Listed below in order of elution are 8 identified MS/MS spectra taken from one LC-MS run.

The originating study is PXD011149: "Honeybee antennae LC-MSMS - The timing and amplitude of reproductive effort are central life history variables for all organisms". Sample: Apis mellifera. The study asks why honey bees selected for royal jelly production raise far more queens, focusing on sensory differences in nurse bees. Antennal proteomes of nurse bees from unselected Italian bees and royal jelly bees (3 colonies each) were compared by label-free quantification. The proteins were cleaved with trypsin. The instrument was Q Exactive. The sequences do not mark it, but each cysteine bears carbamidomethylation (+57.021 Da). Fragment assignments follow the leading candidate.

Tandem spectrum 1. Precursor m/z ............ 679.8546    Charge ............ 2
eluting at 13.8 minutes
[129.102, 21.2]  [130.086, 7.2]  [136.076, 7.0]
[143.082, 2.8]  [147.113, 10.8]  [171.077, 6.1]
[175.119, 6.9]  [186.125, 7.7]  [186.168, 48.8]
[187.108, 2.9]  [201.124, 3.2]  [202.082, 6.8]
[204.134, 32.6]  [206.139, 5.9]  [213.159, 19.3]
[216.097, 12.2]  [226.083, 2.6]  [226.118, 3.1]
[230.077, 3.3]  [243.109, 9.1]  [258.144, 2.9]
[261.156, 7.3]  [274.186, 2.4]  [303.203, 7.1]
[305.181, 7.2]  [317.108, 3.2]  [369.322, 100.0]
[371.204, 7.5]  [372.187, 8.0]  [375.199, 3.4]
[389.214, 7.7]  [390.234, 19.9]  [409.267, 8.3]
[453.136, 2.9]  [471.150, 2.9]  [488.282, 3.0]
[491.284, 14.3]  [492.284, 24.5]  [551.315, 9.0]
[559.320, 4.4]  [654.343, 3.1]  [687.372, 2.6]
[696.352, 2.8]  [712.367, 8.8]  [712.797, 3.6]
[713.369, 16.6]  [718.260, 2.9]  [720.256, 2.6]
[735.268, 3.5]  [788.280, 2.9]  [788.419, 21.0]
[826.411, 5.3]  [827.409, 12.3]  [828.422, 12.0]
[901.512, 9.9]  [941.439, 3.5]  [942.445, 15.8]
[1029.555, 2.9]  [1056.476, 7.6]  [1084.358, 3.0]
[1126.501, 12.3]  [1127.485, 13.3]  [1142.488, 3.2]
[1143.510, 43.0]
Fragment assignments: y1 = 147.113, y2 = 261.156, y3 = 389.214, y4 = 488.282, y5 = 559.320, y6 = 687.372, y7 = 788.419, y8 = 901.512, y9 = 1029.555, b2 = 216.097, y1-H2O = 129.102, y1-NH3 = 130.086, y3-H2O = 371.204, y3-NH3 = 372.187
Best match: NTNQLTQAVQNK
Posterior probability: 90%
Modifications: none; Theoretical neutral mass: 1357.6950 Da; Matched intensity: 18%; Protein match: TEP1-F (LOC726883, A0A7M7L3Z3); Residues: 962-973; Precursor neutral mass: 1357.695 Da

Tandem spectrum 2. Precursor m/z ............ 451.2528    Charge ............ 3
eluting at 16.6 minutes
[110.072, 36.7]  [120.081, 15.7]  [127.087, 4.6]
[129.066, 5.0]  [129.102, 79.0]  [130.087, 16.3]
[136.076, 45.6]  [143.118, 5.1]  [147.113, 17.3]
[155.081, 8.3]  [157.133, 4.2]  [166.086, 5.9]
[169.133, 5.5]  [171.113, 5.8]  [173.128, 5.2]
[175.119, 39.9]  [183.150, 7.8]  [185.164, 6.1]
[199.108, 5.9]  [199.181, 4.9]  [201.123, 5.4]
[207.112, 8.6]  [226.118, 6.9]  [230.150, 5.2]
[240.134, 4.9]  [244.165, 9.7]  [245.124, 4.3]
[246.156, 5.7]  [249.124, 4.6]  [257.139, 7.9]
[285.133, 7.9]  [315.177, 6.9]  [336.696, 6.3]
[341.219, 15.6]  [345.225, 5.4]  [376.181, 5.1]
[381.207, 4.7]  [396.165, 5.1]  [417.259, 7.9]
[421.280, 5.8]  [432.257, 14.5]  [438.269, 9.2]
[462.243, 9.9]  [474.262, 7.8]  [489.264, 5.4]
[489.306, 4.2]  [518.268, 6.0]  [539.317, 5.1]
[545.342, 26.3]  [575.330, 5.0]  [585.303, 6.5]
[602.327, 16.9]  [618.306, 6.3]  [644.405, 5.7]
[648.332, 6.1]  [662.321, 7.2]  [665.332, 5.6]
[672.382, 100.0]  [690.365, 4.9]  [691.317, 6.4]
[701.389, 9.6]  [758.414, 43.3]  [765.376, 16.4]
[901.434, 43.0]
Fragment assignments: y1 = 175.119, y4 = 432.257, y5 = 545.342, y6 = 644.405, y2-NH3 = 245.124, b6-NH3 = 691.317, imm. H = 110.072
Best match: QANKEHVLAVSR
Posterior probability: 90%
Modifications: none; Theoretical neutral mass: 1350.7368 Da; Matched intensity: 16%; Protein match: Vacuolar proton pump subunit B (551721, A0A7M7RAS0); Residues: 10-21; Precursor neutral mass: 1350.737 Da
Likely interfering peptide: HFELGGDK/2 at m/z 451.72, with y1 = 147.113, b2 = 285.133, y4 = 376.181, y5 = 489.264, y6 = 618.306, y7 = 765.376

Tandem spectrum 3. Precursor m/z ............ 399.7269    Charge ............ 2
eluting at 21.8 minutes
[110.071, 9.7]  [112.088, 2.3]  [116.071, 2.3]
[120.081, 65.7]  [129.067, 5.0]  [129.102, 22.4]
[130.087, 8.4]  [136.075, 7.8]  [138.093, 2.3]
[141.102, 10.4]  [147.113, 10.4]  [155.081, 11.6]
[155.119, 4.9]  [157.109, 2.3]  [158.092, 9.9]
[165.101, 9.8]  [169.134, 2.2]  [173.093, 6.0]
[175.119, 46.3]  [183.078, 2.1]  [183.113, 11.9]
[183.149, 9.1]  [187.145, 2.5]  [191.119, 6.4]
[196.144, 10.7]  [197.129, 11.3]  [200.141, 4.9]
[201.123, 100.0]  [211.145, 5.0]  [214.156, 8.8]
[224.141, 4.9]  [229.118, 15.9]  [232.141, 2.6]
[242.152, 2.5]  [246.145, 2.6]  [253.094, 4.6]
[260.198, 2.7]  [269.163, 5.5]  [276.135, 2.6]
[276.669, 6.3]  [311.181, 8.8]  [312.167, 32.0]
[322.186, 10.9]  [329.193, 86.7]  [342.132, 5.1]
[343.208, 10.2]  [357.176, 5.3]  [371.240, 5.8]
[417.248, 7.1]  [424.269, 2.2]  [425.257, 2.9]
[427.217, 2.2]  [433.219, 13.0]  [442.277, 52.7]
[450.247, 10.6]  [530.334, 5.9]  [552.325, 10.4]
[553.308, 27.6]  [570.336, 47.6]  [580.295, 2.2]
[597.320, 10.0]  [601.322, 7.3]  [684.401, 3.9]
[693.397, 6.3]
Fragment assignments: y1 = 175.119, y2 = 232.141, y3 = 329.193, y4 = 442.277, y5 = 570.336, b2 = 229.118, b3 = 357.176, y1-H2O = 157.109, y1-NH3 = 158.092, y3-H2O = 311.181, y3-NH3 = 312.167, y4-H2O = 424.269, y5-NH3 = 553.308, a2 = 201.123, int. PG = 155.081, int. IP-CO = 183.149, int. IP = 211.145, int. LQ-CO = 214.156, int. LQ = 242.152, imm. R-NH3 = 112.088
Best match: DLQIPGR
Posterior probability: 99%
Modifications: none; Theoretical neutral mass: 797.4396 Da; Matched intensity: 57%; Protein match: glutamate synthase (NADH) (LOC413372, A0A7M7L285); Residues: 1815-1821; Precursor neutral mass: 797.439 Da

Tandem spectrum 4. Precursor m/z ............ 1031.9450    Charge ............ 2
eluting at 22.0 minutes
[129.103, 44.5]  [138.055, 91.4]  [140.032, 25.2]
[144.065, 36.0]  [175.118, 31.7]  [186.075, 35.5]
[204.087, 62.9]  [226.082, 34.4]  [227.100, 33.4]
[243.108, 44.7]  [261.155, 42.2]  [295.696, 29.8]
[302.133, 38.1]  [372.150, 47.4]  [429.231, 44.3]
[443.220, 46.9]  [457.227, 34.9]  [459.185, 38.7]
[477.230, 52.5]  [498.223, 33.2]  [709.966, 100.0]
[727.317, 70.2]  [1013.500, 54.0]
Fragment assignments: y2 = 261.155, y4 = 477.230, y6 = 727.317, b2 = 243.108, b3 = 372.150, b4 = 459.185, y1-H2O = 129.103, b2-NH3 = 226.082
Best match: NQESLNQEETYSYTDNK
Posterior probability: 90%
Modifications: none; Theoretical neutral mass: 2061.8763 Da; Matched intensity: 35%; Protein match: Protein real-time isoform X1 (551515, A0A7M7GN55); Residues: 198-214; Precursor neutral mass: 2061.875 Da

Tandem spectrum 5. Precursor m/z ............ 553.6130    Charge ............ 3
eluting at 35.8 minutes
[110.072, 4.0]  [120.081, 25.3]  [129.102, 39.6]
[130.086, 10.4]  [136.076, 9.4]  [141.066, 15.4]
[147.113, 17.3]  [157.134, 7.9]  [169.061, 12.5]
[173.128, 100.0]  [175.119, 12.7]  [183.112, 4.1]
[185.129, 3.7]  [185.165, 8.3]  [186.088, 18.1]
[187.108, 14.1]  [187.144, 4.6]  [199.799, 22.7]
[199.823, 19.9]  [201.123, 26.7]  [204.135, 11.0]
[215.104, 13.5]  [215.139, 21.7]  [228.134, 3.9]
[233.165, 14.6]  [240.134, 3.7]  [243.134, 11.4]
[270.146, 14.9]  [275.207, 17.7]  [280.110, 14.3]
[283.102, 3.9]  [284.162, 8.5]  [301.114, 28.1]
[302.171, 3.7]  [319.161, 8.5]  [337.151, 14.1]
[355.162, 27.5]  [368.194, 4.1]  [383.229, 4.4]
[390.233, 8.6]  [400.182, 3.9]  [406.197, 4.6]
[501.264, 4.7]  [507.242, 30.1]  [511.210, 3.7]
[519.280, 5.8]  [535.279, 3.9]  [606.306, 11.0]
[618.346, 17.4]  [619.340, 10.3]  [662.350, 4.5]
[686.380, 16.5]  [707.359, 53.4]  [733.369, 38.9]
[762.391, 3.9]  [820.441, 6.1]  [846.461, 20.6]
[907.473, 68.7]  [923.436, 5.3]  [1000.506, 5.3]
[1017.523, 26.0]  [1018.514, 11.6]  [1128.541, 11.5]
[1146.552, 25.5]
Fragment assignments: y1 = 147.113, y2 = 275.207, y3 = 390.233, y4 = 519.280, y5 = 618.346, y6 = 733.369, y7 = 846.461, y9 = 1017.523, y10 = 1146.552, b2 = 186.088, b3 = 301.114, b4 = 400.182, y1-H2O = 129.102, y1-NH3 = 130.086, y3-NH3^2+ = 187.108, y4-H2O = 501.264, y9-NH3 = 1000.506, y10-H2O = 1128.541, b2-NH3 = 169.061, b3-H2O = 283.102
Best match: ANDVIEGNIDVEDKK
Posterior probability: 99%
Modifications: none; Theoretical neutral mass: 1657.8159 Da; Matched intensity: 33%; Protein match: Odorant binding protein 14 precursor (Obp14, A0A8U0WQC3); Residues: 44-58; Precursor neutral mass: 1657.817 Da

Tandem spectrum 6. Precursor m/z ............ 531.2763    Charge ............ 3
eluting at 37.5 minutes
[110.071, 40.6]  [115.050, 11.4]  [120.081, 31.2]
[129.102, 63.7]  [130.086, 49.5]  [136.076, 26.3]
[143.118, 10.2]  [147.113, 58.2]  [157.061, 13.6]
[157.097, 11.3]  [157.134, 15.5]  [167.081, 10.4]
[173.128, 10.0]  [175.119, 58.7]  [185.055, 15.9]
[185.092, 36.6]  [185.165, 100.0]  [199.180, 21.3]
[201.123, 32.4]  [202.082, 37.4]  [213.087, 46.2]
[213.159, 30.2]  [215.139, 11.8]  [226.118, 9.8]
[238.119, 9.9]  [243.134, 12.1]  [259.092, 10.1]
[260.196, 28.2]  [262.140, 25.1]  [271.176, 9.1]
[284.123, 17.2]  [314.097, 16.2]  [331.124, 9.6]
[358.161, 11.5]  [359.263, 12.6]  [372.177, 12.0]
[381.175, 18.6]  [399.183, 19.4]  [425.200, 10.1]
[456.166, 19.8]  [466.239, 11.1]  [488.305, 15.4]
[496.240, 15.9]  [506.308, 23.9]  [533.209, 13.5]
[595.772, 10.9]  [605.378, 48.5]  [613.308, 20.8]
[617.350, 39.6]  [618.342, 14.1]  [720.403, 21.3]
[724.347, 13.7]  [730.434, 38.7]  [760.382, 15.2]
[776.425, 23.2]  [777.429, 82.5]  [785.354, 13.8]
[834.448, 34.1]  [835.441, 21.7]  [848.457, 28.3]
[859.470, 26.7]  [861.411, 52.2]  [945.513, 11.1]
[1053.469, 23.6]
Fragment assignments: y1 = 147.113, y2 = 262.140, y3 = 425.200, y4 = 496.240, y6 = 724.347, y7 = 861.411, b2 = 213.159, y1-H2O = 129.102, y1-NH3 = 130.086, a2 = 185.165, imm. H = 110.071, imm. F = 120.081, imm. Y = 136.076
Best match: VLVGTNFHEVAYDK
Posterior probability: 99%
Modifications: none; Theoretical neutral mass: 1590.8042 Da; Matched intensity: 32%; Protein match: Protein disulfide-isomerase (LOC551435, A0A7M7SQD3); Residues: 369-382; Precursor neutral mass: 1590.807 Da

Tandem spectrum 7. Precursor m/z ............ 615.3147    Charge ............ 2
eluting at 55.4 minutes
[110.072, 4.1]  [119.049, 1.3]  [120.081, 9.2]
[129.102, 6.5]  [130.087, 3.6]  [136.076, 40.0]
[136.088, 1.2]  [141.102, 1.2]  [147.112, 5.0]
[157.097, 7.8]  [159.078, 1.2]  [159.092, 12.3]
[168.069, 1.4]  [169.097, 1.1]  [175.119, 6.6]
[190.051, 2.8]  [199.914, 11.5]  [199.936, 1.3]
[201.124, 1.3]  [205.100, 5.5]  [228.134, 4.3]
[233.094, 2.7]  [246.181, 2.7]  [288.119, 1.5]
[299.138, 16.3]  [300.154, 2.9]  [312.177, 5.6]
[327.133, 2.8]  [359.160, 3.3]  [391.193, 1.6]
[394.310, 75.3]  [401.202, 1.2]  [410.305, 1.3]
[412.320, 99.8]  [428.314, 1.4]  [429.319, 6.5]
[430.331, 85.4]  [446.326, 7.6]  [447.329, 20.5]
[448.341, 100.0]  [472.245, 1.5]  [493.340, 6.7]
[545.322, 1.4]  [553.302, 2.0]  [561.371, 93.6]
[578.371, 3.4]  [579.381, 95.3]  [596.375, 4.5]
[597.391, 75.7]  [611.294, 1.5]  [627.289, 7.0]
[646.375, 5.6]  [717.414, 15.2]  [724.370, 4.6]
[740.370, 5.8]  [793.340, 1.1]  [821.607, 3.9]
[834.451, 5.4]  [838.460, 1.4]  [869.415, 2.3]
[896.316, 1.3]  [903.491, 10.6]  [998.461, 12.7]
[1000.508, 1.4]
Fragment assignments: y1 = 147.112, y2 = 246.181, y5 = 545.322, y6 = 646.375, y7 = 717.414, y8 = 903.491, b2 = 327.133, y1-H2O = 129.102, y1-NH3 = 130.087, a2 = 299.138, imm. Y = 136.076, imm. W = 159.092
Best match: YYWATADLVK
Posterior probability: 90%
Modifications: none; Theoretical neutral mass: 1228.6128 Da; Matched intensity: 13%; Protein match: Multifunctional fusion protein (LOC551113, A0A7M7GYT3); Residues: 97-106; Precursor neutral mass: 1228.615 Da

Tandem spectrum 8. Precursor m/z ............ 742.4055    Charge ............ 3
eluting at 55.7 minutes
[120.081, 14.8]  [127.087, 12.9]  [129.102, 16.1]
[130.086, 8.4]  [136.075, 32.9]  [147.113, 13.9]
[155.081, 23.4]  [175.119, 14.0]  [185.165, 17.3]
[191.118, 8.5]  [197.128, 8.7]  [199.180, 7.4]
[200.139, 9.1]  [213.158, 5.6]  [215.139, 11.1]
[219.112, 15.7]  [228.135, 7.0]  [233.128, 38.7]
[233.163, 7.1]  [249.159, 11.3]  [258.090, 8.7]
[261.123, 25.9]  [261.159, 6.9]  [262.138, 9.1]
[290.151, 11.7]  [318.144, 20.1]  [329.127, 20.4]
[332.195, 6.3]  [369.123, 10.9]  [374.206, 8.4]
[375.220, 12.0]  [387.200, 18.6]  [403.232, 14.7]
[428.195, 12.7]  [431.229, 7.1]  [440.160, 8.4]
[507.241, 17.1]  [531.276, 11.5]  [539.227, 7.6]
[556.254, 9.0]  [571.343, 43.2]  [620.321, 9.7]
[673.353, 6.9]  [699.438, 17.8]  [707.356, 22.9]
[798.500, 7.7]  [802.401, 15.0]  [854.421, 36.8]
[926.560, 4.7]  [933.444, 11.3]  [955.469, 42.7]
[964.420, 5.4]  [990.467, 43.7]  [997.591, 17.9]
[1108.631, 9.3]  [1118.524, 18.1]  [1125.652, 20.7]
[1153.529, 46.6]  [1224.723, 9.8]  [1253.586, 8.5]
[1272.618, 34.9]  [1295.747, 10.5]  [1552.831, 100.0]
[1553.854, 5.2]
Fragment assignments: y1 = 147.113, y2 = 262.138, y3 = 375.220, y5 = 571.343, y6 = 699.438, y7 = 798.500, y8 = 926.560, y9 = 997.591, y10 = 1125.652, y11 = 1224.723, y12 = 1295.747, y14 = 1552.831, b4 = 431.229, b6 = 673.353, y1-H2O = 129.102, y1-NH3 = 130.086, y10-NH3 = 1108.631, a4 = 403.232, int. GPY = 318.144, int. PCA = 329.127, int. PYL = 374.206, int. PCAV = 428.195, int. PCAVQ = 556.254, imm. Y = 136.075
Best match: IGPYLEPCAVQAQVKPVLDK
Posterior probability: 99%
Modifications: only the fixed ones; Theoretical neutral mass: 2224.1926 Da; Matched intensity: 40%; Protein match: Protein phosphatase PP2A regulatory subunit A (726088, A0A7M7GPT1); Residues: 549-568; Precursor neutral mass: 2224.195 Da